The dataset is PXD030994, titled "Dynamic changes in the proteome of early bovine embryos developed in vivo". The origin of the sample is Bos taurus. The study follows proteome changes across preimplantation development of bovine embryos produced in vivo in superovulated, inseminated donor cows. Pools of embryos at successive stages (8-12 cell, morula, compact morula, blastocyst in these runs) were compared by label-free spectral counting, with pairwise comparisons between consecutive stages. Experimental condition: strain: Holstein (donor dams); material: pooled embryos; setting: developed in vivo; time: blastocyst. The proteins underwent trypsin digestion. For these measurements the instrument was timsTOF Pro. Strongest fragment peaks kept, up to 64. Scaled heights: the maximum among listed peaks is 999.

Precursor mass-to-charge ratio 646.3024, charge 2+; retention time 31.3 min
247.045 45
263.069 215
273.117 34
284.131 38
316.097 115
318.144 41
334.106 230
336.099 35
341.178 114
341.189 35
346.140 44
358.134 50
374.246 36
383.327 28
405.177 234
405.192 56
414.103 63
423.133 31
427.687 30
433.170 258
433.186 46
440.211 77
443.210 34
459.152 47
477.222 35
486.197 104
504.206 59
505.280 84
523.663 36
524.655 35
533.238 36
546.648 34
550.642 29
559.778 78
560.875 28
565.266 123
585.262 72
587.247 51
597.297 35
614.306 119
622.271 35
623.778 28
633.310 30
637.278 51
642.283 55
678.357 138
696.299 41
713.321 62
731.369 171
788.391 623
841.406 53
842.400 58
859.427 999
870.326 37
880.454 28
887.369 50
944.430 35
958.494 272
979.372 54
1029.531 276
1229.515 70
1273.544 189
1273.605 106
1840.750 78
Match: DM[+15.9949]AVAGPEMQVK (high, 99%)
PTMs: oxidation on M2
Chemical formula: C53H90N14O19S2
Calculated mass: 1290.5948 Da
Error: -3.5 ppm
Matched intensity: 61%
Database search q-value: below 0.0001
From protein: Major vault protein (MVP, Q3SYU9)
Location: 809-820
Species: Bos taurus
Neutral mass: 1290.590 Da
What each peak is:
247.045 45 n/a
263.069 215 b2
273.117 34 n/a
284.131 38 n/a
316.097 115 b3-H2O
318.144 41 int(M[+15.9949]AV)
334.106 230 b3
336.099 35 n/a
341.178 114 n/a
341.189 35 n/a
346.140 44 n/a
358.134 50 n/a
374.246 36 n/a
383.327 28 n/a
405.177 234 a4
405.192 56 n/a
414.103 63 n/a
423.133 31 n/a
427.687 30 n/a
433.170 258 b4
433.186 46 n/a
440.211 77 b5-CH4SO
443.210 34 n/a
459.152 47 n/a
477.222 35 n/a
486.197 104 b5-H2O
504.206 59 b5
505.280 84 y4
523.663 36 n/a
524.655 35 n/a
533.238 36 n/a
546.648 34 n/a
550.642 29 n/a
559.778 78 n/a
560.875 28 n/a
565.266 123 n/a
585.262 72 int(PEMQV)
587.247 51 n/a
597.297 35 n/a
614.306 119 n/a
622.271 35 n/a
623.778 28 n/a
633.310 30 n/a
637.278 51 n/a
642.283 55 n/a
678.357 138 n/a
696.299 41 n/a
713.321 62 n/a
731.369 171 y6
788.391 623 y7
841.406 53 y8-H2O
842.400 58 y8-NH3
859.427 999 y8
870.326 37 n/a
880.454 28 n/a
887.369 50 n/a
944.430 35 n/a
958.494 272 y9
979.372 54 n/a
1029.531 276 y10
1229.515 70 n/a
1273.544 189 n/a
1273.605 106 n/a
1840.750 78 n/a